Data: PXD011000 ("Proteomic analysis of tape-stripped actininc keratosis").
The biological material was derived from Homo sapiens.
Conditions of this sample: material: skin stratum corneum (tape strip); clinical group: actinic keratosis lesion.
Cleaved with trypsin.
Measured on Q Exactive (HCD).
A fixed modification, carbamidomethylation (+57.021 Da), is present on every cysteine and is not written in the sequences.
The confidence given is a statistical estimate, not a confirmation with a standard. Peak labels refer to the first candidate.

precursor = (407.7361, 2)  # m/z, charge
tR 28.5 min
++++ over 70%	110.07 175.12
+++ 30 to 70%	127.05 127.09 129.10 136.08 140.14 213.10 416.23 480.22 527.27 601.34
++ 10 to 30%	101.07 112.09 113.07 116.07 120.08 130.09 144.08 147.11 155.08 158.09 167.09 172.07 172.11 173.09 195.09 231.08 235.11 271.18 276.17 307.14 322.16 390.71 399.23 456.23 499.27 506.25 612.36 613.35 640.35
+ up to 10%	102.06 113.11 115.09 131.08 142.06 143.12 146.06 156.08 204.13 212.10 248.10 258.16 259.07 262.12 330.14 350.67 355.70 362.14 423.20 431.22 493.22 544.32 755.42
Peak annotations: 175.12 [y1 +R], 601.34 [y5], 456.23 [b4], 527.27 [b5 +A], 640.35 [b6 +L], 158.09 [y1-NH3], 271.18 [y2-NH3], 499.27 [a5], 612.36 [a6], 399.23 [parent-NH3 2+], 101.07 [Imm-Q], 112.09 [Imm-R-NH3]
First choice: RGQNALR
How sure: 0.90
PTMs: none | Formula: C32H59N15O10 | Theoretical neutral mass: 813.4569 Da | Precursor mass error: +0.9 ppm | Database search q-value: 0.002 | Organism: Homo sapiens | Order not shown by the fragments: R1-G2, Q3-N4